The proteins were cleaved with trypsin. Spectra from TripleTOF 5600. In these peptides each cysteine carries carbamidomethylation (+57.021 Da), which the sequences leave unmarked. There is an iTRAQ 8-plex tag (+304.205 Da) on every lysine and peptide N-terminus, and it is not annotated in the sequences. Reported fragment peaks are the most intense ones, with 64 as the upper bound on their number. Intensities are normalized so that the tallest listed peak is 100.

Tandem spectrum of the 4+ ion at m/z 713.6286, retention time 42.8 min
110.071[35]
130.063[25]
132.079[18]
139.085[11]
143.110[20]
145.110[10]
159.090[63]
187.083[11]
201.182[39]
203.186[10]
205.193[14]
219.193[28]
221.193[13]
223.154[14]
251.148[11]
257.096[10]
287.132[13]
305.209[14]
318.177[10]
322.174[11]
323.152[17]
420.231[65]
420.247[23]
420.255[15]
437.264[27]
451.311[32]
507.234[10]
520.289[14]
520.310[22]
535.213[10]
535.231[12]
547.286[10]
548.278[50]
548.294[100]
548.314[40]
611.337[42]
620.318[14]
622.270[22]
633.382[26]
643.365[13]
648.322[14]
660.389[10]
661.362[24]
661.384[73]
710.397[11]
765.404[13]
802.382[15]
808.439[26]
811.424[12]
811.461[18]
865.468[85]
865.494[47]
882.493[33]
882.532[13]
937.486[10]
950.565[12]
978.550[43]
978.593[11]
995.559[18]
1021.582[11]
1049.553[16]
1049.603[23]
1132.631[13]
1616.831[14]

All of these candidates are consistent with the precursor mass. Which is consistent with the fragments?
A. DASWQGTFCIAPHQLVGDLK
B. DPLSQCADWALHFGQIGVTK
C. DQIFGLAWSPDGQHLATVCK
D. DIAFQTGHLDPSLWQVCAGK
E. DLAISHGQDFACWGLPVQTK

C

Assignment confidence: 0.99
Fragment ions: 110.071 -> immonium H, 159.090 -> immonium W, 223.154 -> internal HL-28, 251.148 -> internal HL, 305.209 -> whole tag, 420.247 -> b(1), 451.311 -> y(1), 520.310 -> a(2), 548.294 -> b(2), 611.337 -> y(2), 633.382 -> a(3), 643.365 -> b(3)-18, 661.384 -> b(3), 765.404 -> y(11)^2+, 808.439 -> b(4), 811.424 -> y(19)^3+, 811.461 -> y(4), 865.468 -> b(5), 882.493 -> y(5), 937.486 -> y(14)^2+, 978.550 -> b(6), 1049.603 -> b(7), 1132.631 -> y(7), 1616.831 -> y(12)